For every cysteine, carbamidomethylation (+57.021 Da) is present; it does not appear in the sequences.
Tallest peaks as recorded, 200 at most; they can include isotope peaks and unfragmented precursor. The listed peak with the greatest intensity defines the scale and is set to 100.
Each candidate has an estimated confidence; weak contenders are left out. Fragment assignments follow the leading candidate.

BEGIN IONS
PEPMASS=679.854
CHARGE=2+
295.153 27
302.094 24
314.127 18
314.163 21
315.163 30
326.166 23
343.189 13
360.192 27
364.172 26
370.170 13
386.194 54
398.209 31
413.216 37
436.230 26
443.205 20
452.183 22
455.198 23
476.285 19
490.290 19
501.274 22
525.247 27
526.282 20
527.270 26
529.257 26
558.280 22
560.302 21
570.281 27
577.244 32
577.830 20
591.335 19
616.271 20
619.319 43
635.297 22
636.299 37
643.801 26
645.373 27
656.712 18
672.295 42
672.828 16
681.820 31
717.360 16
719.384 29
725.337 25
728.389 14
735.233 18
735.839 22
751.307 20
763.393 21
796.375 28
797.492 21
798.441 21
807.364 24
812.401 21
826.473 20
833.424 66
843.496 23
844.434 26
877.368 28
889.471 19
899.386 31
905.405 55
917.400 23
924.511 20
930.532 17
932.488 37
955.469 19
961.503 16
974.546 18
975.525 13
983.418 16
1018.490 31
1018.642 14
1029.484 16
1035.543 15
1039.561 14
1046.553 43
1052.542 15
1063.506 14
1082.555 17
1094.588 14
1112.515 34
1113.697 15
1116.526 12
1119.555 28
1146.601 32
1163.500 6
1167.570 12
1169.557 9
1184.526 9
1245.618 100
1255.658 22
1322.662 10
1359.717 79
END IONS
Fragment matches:
719.384  y6
360.192  y6++
833.424  y7
932.488  y8
1245.618  y11
326.166  b3
526.282  b5
1167.570  b11-NH3
Best match: IPDTVNLSSAWR
Match probability: 90%
Molecular formula: C60H95N17O19 | Theoretical neutral mass: 1357.6990 Da | Backbone bonds with an ion: 5 of 11 | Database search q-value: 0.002 | From protein: Solute carrier family 22 member 21 (Slc22a21, Q9WTN6) | Residues: 52-63 | Stretches of unproven order: P2-D3, L7-R12

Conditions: The biological material was derived from Mus musculus. Conditions of this sample: material: sperm from caudal epididymis; time: 8 weeks old; multiplexed genotypes: Tmem232 knockout and wild type. For digestion, trypsin was used. The mass spectrometer used for acquisition was timsTOF Pro. Where isotope peaks gave a fragment's charge, it was converted to its singly charged m/z.